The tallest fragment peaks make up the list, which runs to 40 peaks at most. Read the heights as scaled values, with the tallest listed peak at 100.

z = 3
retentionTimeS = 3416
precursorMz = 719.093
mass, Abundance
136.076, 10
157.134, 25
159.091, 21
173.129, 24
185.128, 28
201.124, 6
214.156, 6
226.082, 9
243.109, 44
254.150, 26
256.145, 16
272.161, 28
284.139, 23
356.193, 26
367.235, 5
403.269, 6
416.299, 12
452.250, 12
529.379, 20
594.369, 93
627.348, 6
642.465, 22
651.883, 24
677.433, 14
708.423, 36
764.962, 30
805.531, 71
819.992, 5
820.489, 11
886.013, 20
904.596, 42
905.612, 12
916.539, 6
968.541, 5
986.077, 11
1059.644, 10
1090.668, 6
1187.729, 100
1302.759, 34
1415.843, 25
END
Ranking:
1. LASLNQILDPWVYLLLRK - 0.99
PTMs: none
Chemical formula: C103H167N25O25
Calculated monoisotopic mass: 2154.2565 Da
Intensity explained: 93%
Backbone bonds with an ion: 13 of 17
Protein match: Prostaglandin E2 receptor EP3 subtype (PTGER3, P43115)
Position in protein: 334-351
Organism: Homo sapiens
Measured neutral mass: 2154.257 Da
Identified fragments:
136.076: Imm-Y
157.134: a2
159.091: Imm-W
173.129: internal SL-CO
185.128: b2
201.124: internal SL
243.109: internal NQ
254.150: b3-H2O
256.145: internal PW-CO
272.161: b3
284.139: internal PW
356.193: internal LNQ
367.235: b4-H2O
403.269: y6++
416.299: y3
529.379: y4
594.369: y9++
627.348: b6
642.465: y5
651.883: y10++
708.423: y11++
764.962: y12++
805.531: y6
819.992: y13-H2O++
820.489: y13-NH3++
886.013: y14++
904.596: y7
968.541: b9
986.077: y16++
1090.668: y8
1187.729: y9
1302.759: y10
1415.843: y11

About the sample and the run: Organism of origin: Homo sapiens. Proteins were digested with trypsin. Fragmentation was done with HCD.